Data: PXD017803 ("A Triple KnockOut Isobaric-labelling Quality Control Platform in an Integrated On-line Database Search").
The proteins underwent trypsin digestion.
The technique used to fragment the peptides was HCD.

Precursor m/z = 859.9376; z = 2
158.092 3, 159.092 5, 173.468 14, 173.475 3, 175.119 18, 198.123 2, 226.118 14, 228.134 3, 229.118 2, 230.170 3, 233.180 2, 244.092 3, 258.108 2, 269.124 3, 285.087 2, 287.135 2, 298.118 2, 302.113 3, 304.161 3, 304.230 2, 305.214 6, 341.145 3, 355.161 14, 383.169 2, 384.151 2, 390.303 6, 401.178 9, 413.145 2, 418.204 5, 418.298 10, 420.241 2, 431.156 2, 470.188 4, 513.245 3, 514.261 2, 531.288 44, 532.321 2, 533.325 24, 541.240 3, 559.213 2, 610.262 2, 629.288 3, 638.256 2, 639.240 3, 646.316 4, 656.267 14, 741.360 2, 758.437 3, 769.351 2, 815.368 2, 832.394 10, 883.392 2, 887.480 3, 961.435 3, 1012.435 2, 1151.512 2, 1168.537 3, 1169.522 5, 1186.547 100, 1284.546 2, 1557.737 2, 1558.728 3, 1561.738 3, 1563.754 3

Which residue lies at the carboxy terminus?
Arginine (R)

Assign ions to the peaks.
y1-NH3 158.092; Imm-W 159.092; y1 175.119; internal PQ-CO 198.123; internal PQ 226.118; internal IN 228.134; internal DI 229.118; internal NE 244.092; internal QE 258.108; y2-NH3 287.135; internal WD 302.113; y2 304.161; intact tag 305.214; internal DPQ 341.145; internal PQE 355.161; a1 390.303; y3-NH3 401.178; internal EWD-H2O 413.145; y3 418.204; b1 418.298; internal EWD 431.156; internal DPQE 470.188; y4-NH3 514.261; y4 531.288; b2 533.325; internal PQEW 541.240; internal QEWD 559.213; y5-NH3 629.288; y5 646.316; internal PQEWD 656.267; b4 758.437; internal PQEWDI 769.351; y6-NH3 815.368; y6 832.394; b5 887.480; y7 961.435; y9-H2O 1168.537; y9-NH3 1169.522; y9 1186.547; y10-NH3 1284.546

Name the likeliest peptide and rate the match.
[+304.2054]-LDPQEWDINER (secure)